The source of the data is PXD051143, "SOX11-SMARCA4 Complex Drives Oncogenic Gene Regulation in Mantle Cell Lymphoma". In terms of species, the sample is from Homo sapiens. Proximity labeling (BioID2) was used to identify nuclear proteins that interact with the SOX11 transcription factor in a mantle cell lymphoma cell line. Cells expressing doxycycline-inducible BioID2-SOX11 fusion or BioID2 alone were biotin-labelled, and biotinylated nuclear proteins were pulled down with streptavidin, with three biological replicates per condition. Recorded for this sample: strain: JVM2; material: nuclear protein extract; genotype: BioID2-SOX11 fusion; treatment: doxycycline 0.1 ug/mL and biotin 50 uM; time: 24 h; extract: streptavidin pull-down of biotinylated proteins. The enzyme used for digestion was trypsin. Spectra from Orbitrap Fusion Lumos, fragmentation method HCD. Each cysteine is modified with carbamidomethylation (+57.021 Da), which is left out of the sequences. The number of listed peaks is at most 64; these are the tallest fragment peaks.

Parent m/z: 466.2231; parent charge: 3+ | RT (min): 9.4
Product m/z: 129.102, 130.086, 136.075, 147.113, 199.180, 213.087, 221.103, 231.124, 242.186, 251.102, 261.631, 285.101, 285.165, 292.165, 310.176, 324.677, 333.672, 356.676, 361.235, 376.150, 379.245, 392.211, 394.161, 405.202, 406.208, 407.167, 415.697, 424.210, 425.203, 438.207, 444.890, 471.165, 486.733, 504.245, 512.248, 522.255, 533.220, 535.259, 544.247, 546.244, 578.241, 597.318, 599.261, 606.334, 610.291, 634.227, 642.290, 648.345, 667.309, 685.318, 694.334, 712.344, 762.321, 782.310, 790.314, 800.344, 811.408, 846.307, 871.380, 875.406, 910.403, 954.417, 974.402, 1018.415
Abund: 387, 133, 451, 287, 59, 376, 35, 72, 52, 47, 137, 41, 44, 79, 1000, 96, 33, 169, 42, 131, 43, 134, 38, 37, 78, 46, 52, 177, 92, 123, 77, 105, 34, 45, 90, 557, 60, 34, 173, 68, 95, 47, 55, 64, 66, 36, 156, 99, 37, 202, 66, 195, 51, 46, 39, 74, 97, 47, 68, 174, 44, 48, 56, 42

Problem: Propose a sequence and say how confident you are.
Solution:
1. LKHM[Oxidation]ADYPDYK - 99%

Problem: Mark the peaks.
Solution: 129.102 -> y1-H2O; 130.086 -> y1-NH3; 136.075 -> imm(Y); 147.113 -> y1; 213.087 -> internal PD; 242.186 -> b2; 261.631 -> y4^2+; 285.101 -> internal HM[Oxidation]; 292.165 -> y2-H2O; 310.176 -> y2; 356.676 -> b6^2+; 361.235 -> b3-H2O; 376.150 -> internal DYP; 379.245 -> b3; 425.203 -> y3; 438.207 -> b7^2+; 444.890 -> precursor-CH4SO^3+; 471.165 -> internal HM[Oxidation]AD; 486.733 -> b8^2+; 504.245 -> y4-H2O; 522.255 -> y4; 544.247 -> b9^2+; 546.244 -> y9-CH4SO^2+; 578.241 -> y9^2+; 597.318 -> b5; 610.291 -> y10-CH4SO^2+; 642.290 -> y10^2+; 648.345 -> b6-CH4SO; 667.309 -> y5-H2O; 685.318 -> y5; 694.334 -> b6-H2O; 712.344 -> b6; 800.344 -> y6; 811.408 -> b7-CH4SO; 871.380 -> y7; 875.406 -> b7; 954.417 -> y8-CH4SO; 1018.415 -> y8